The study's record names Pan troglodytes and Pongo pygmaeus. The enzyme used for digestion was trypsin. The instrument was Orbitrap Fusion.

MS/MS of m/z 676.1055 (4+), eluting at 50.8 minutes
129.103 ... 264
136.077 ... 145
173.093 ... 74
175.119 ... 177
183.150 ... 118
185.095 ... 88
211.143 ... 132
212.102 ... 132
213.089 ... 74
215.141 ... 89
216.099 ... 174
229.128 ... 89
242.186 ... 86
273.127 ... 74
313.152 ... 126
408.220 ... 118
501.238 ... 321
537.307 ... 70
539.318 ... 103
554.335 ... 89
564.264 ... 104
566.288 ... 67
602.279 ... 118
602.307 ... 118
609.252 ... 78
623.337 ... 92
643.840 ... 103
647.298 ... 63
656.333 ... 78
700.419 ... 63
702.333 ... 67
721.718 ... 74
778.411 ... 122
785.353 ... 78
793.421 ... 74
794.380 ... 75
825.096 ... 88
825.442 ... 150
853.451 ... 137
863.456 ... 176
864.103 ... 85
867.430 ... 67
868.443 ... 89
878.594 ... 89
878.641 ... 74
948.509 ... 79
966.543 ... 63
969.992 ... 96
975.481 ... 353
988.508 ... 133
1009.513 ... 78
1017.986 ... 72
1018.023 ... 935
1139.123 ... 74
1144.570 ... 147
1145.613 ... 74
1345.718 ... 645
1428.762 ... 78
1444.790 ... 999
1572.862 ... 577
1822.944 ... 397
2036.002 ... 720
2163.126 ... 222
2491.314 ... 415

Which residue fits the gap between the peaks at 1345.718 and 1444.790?
Delta = 99.072; match: valine (V) (residue mass 99.068).

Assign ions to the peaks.
y1+ +R at 175.119 | y4+ +PND at 501.238 | y5+ +T at 602.279 | y8+ +PYL at 975.481 | y9++ +R at 566.288 | y11+ +TL at 1345.718 | y12+ +V at 1444.790 | y13+ +Q at 1572.862 | y14++ +Y at 868.443 | y15+ +S at 1822.944 | y17++ +PD at 1018.023 | y18+ +K at 2163.126 | y18+++ at 721.718 | y21+ +NTL at 2491.314 | y22+++ +P at 863.456 | b2+ +LP at 211.143 | b5+ +NTL at 539.318 | b9+ at 966.543 | y13-NH3++ at 778.411 | y17-NH3++ at 1009.513 | b4-H2O+ at 408.220 | b9-H2O+ at 948.509 | a2+ at 183.150 | internal PN at 212.102 | internal PD at 213.089 | internal TL at 215.141 | internal NT at 216.099 | internal LK at 242.186 | internal PNT at 313.152 | imm Y at 136.077

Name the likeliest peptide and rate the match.
LPNTLKPDSYQVTLRPYLTPNDR
Confidence in the match: 0.99

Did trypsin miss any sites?
Zero missed sites.

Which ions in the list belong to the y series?
y1, y4, y5, y8, y9, y11, y12, y13, y14, y15, y17, y18, y21 and y22.

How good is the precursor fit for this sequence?
Computed m/z 676.1132, giving -11.3 ppm error.

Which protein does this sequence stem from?
Aminopeptidase (ANPEP, H2QA26, Pan troglodytes), residues 76 to 98.